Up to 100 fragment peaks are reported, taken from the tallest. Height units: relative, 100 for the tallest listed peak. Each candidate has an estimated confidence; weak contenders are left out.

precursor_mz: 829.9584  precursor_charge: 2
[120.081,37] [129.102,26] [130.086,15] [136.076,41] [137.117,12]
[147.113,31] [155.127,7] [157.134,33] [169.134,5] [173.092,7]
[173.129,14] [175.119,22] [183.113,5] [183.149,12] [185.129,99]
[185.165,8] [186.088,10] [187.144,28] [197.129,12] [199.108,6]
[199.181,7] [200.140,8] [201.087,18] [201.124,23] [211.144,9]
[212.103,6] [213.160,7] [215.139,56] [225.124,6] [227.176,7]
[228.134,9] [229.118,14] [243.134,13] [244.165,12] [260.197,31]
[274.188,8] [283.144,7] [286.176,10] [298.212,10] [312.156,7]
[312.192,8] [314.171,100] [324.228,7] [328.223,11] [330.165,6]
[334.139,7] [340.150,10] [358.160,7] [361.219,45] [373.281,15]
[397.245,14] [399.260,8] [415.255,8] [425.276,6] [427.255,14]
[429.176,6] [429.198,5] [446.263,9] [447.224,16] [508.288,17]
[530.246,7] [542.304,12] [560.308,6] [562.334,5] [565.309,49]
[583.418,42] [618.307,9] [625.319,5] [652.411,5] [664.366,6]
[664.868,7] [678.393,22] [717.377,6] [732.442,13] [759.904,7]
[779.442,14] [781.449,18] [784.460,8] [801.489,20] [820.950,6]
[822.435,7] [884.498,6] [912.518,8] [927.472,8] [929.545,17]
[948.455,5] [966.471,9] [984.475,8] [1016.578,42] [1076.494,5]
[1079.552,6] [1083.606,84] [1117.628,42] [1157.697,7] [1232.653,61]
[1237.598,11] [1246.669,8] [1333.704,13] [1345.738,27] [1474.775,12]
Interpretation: IAELDTSQW(diox)PLLLK
ID confidence: fairly high, 90%
Modifications: dioxidation on W9
Formula: C76H123N17O24
Calculated monoisotopic mass: 1657.8927 Da
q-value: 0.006
Interpreted peaks:
- 129.102: y1-H2O
- 130.086: y1-NH3
- 147.113: y1
- 157.134: a2
- 185.129: b2
- 260.197: y2
- 286.176: a3
- 312.156: internal LDT-H2O
- 314.171: b3
- 324.228: internal PLL
- 330.165: internal LDT
- 340.150: internal ELD-H2O
- 358.160: internal ELD
- 373.281: y3
- 399.260: a4
- 427.255: b4
- 429.198: internal AELD
- 583.418: y5
- 625.319: b6-H2O
- 664.366: y11-H2O^2
- 664.868: y11-H2O^2 iso1
- 784.460: y6-NH3
- 801.489: y6
- 820.950: prec-H2O^2
- 912.518: y7-NH3
- 929.545: y7
- 1016.578: y8
- 1076.494: b9
- 1117.628: y9
- 1232.653: y10
- 1345.738: y11
- 1474.775: y12

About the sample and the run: Species of origin: Drosophila melanogaster. Digestion enzyme: trypsin. Fragmentation: HCD; instrument: Q Exactive Plus.